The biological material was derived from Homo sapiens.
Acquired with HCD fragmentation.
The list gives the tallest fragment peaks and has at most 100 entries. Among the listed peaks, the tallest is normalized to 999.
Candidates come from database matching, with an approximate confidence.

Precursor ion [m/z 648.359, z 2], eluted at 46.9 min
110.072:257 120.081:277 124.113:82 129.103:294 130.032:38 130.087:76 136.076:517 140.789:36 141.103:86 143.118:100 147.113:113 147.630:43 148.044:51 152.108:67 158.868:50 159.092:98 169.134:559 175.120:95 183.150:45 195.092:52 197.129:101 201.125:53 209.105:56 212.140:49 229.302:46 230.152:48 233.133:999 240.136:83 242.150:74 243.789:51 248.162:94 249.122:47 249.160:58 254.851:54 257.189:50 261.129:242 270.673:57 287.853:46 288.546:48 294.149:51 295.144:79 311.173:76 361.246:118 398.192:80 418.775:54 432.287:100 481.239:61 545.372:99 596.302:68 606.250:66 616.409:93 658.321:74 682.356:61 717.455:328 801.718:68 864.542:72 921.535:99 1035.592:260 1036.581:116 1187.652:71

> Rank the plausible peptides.
1. M[Oxidation]INGFTALALTK - 99%

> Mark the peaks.
147.11 → y1
248.16 → y2
361.25 → y3
432.29 → y4
545.37 → y5
616.41 → y6
717.46 → y7
921.54 → y9
1035.59 → y10
261.13 → b2
129.10 → y1-H2O
130.09 → y1-NH3
230.15 → y2-H2O
197.13 → b2-CH4SO
311.17 → b3-CH4SO
233.13 → a2
120.08 → immonium F

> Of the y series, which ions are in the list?
y1, y2, y3, y4, y5, y6, y7, y9 and y10.

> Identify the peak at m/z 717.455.
m/z 717.455, ion y7, the last 7 residues (TALALTK), charge 1+.

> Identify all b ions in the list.
b2.